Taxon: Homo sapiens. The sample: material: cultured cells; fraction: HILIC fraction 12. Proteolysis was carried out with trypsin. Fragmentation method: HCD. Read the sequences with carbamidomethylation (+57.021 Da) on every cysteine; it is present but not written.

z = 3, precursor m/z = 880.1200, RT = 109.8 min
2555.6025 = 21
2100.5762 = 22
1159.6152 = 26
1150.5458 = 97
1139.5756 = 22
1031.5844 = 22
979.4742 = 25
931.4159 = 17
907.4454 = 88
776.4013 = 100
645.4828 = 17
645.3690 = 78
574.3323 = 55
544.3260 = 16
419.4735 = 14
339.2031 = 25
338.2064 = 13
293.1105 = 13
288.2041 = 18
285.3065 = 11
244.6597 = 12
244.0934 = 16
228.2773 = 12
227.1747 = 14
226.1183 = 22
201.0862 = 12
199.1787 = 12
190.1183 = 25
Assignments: y(7) at 776.4013; y(10) at 1150.5458; y(8) at 907.4454; y(6) at 645.3690; y(5) at 574.3323; b(10) at 1159.6152; y(2) at 288.2041; internal-NE at 244.0934; internal-IL at 227.1747; internal-AE at 201.0862; internal-IL-CO at 199.1787
Possible peptides:
#1 KLAILAEQYEQSINEMMASQALR picked at isotope +1 (85%)
Calculated monoisotopic mass: 2636.3302 Da; Intensity explained: 62%; Bond coverage: 7 of 22; Organism: Homo sapiens; Order not fixed by the main ion series: K1-E10, Q11-I13, N14-E15, S19-A21, L22-R23